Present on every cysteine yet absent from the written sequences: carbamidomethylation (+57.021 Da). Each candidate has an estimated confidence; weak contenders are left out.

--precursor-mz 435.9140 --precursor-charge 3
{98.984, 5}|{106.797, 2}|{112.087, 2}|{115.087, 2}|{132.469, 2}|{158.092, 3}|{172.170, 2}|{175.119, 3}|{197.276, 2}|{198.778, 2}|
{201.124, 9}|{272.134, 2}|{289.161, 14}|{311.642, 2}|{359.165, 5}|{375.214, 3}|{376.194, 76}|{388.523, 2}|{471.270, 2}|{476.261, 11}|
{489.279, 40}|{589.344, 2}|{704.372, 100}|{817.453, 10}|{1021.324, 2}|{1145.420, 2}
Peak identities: 175.119 [y1 +R], 289.161 [y3 +GG], 376.194 [y4 +S], 489.279 [y5 +L], 375.214 [b3 +RFA], 476.261 [b4 +T], 589.344 [b5 +L], 704.372 [b6 +D], 817.453 [b7 +I], 158.092 [y1-NH3], 272.134 [y3-NH3], 359.165 [y4-NH3], 471.270 [y5-H2O], 201.124 [int LS], 112.087 [Imm-R-NH3]
Proposed peptide: RFATLDILSGGR (0.99)
Modifications: none | Formula: C57H96N18O17 | Monoisotopic mass: 1304.7201 Da | Error: +0.1 ppm | Intensity explained: 93% | Bonds covered: 8 of 11 | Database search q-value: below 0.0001 | Observed mass: 1304.720 Da | Residues the ladder does not order: R1-A3

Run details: The sample material stems from Nitrososphaera viennensis EN76. Sample details: strain: EN76; material: cells; treatment: copper limitation (TETA chelator); time: 13 days; extract: TRIzol protein extract. The digest was prepared with trypsin. The instrument was Q Exactive Plus. These are deconvoluted peaks, so an ion of higher charge, the precursor included, can appear at its 1+ m/z.